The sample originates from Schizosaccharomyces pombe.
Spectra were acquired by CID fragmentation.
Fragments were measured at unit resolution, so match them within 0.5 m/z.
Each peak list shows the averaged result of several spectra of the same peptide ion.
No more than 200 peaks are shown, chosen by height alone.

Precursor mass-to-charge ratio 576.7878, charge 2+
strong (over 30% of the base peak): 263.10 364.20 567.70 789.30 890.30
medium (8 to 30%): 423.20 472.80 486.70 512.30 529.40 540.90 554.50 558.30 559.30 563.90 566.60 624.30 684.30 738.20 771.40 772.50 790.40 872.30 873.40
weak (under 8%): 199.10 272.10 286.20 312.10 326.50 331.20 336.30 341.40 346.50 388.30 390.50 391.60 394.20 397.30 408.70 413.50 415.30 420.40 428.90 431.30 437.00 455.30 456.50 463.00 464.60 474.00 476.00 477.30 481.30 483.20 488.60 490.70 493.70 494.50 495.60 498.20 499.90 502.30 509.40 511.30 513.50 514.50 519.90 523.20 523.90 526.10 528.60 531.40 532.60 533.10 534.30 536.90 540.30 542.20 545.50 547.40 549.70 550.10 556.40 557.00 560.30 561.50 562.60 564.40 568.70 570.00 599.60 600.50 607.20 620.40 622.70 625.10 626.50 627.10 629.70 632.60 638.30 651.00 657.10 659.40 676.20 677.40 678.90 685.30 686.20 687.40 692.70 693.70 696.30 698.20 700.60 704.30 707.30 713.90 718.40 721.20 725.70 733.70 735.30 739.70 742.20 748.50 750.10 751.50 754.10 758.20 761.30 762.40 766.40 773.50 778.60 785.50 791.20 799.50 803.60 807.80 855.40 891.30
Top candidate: AGGSAANFITPF (confidence 0.90)
Molecular formula: C53H77N13O16
Bond coverage: 5 of 11
Source protein: Probable proteasome subunit beta type-6 (pam1, Q9UQY2)
Location: 141-152
Peak identities: 263.10 y2, 364.20 y3, 415.30 b6, 477.30 y4, 512.30 b7-17, 529.40 b7, 567.70 p-18(2+), 624.30 y5, 676.20 b8, 738.20 y6, 771.40 b9-18, 789.30 b9, 790.40 b9 M+1, 872.30 b10-18, 890.30 b10, 891.30 b10 M+1